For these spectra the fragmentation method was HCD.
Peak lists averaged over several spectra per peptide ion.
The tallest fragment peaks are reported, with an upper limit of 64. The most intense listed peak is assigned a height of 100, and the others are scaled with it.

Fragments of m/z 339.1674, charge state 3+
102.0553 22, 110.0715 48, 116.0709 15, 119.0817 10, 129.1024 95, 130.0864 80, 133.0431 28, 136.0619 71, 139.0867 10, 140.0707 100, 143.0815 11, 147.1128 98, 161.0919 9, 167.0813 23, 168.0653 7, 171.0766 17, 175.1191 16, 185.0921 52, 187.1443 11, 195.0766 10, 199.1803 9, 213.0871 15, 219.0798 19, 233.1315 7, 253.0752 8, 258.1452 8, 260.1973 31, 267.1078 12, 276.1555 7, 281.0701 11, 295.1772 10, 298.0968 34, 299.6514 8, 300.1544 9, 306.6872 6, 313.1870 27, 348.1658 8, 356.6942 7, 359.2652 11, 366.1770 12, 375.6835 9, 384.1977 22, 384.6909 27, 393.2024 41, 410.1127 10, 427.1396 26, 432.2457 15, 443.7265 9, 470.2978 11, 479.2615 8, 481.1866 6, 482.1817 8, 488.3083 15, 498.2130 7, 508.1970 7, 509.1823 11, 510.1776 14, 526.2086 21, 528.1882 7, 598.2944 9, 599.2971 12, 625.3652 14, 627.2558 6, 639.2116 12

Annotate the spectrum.
102.0553  a1
110.0715  imm(H)
129.1024  y1-H2O
130.0864  y1-NH3
133.0431  imm(C(cam))
147.1128  y1
213.0871  b2-H2O
260.1973  y2
313.1870  y5^2
348.1658  int HEV-H2O
359.2652  y3
366.1770  int HEV
384.1977  y6-H2O^2
384.6909  y6-NH3^2
393.2024  y6^2
427.1396  int C(cam)HE
443.7265  y7^2
470.2978  y4-H2O
479.2615  int HEVL
488.3083  y4
510.1776  b4-H2O
526.2086  int C(cam)HEV
528.1882  b4
625.3652  y5

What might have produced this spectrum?
ETC(cam)HEVLK
Estimated probability: 99%

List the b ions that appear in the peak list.
b4.

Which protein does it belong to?
Citrate synthase (gltA, P0ABH7), residues 321 to 328.

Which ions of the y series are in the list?
y1, y2, y3, y4, y5, y6 and y7.